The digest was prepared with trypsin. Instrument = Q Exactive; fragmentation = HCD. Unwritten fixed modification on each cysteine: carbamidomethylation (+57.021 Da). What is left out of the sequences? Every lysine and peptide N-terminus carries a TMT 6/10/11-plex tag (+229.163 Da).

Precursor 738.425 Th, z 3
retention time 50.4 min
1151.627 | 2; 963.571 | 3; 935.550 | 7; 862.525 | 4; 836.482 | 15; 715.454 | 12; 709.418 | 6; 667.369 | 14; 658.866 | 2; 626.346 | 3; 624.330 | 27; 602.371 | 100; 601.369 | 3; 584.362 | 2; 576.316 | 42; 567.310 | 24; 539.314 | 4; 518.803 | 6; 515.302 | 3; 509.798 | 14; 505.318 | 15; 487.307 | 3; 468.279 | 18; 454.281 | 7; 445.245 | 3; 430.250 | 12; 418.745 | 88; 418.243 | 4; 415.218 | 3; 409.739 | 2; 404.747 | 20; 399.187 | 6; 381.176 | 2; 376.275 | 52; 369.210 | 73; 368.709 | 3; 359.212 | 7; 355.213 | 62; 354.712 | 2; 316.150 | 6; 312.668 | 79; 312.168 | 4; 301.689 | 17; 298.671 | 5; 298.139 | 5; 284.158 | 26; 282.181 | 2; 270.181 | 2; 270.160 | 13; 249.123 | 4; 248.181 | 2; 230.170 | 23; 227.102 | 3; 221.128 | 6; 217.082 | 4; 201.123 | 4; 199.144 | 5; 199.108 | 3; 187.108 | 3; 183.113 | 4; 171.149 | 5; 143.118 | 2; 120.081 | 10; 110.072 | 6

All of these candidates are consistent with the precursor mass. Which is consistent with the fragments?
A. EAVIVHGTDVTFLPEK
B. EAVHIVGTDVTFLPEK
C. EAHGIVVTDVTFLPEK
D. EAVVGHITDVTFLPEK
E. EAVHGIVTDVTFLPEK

C, which is EAHGIVVTDVTFLPEK.

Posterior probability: 0.99
Labelled peaks: 376.275 (y1) | 505.318 (y2) | 602.371 (y3) | 301.689 (y3^2) | 715.454 (y4) | 862.525 (y5) | 963.571 (y6) | 359.212 (b1) | 430.250 (b2) | 567.310 (b3) | 284.158 (b3^2) | 624.330 (b4) | 312.668 (b4^2) | 369.210 (b5^2) | 836.482 (b6) | 418.745 (b6^2) | 935.550 (b7) | 468.279 (b7^2) | 518.803 (b8^2) | 1151.627 (b9) | 576.316 (b9^2) | 487.307 (y2-H2O) | 584.362 (y3-H2O) | 409.739 (b6-H2O^2) | 509.798 (b8-H2O^2) | 667.369 (b11-H2O^2) | 539.314 (a3) | 171.149 (int VV-CO) | 183.113 (int VT-H2O) | 199.108 (int PE-CO) | 199.144 (int VV) | 201.123 (int VT) | 217.082 (int TD) | 221.128 (int TF-CO) | 227.102 (int PE) | 249.123 (int TF) | 270.181 (int GIV) | 298.139 (int VTD-H2O) | 316.150 (int VTD) | 415.218 (int VVTD) | 110.072 (imm(H)) | 120.081 (imm(F)) | 230.170 (whole tag)